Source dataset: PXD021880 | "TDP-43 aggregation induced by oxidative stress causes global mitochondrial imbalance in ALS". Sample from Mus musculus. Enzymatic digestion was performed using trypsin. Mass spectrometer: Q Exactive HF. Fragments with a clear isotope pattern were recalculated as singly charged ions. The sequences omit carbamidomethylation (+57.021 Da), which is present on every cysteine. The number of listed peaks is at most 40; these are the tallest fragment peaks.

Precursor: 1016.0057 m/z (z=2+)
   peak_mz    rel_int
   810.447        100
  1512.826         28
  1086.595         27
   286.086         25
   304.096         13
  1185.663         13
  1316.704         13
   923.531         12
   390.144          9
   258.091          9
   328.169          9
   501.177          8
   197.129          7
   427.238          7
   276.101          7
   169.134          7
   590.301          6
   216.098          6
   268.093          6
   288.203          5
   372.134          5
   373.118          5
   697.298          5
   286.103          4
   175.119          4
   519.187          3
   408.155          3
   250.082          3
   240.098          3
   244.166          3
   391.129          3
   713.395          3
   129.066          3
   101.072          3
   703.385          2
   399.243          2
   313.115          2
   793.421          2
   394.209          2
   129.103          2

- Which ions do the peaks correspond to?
  175.119 is y1 +R | 288.203 is y2 +L | 713.395 is y6 | 810.447 is y7 +P | 923.531 is y8 +I | 1086.595 is y9 +Y | 1185.663 is y10 +V | 1316.704 is y11 +M | 1512.826 is y13 +PV | 304.096 is b2 +E(+14.02)C | 391.129 is b3 +S | 519.187 is b4 +Q | 793.421 is y7-NH3 | 286.086 is b2-H2O | 373.118 is b3-H2O | 501.177 is b4-H2O | 697.298 is b6-H2O | 276.101 is a2 | 169.134 is internal-PV-CO | 197.129 is internal-PV | 216.098 is internal-SQ | 328.169 is internal-PVM | 394.209 is internal-PPQA | 427.238 is internal-PVMV | 590.301 is internal-PVMVY | 703.385 is internal-PVMVYI | 101.072 is imm Q

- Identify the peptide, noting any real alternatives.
  E(+14.02)CSQPVMVYIPPQAELR (confidence 0.90)

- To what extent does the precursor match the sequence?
  The error is +0.2 ppm relative to the theoretical m/z of 1016.0055.

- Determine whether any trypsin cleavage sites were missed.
  Count: 0.

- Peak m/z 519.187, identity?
  The ion observed at m/z 519.187 is b4. It represents the first 4 residues (ECSQ), charge 1+.

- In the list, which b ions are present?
  b2, b3 and b4.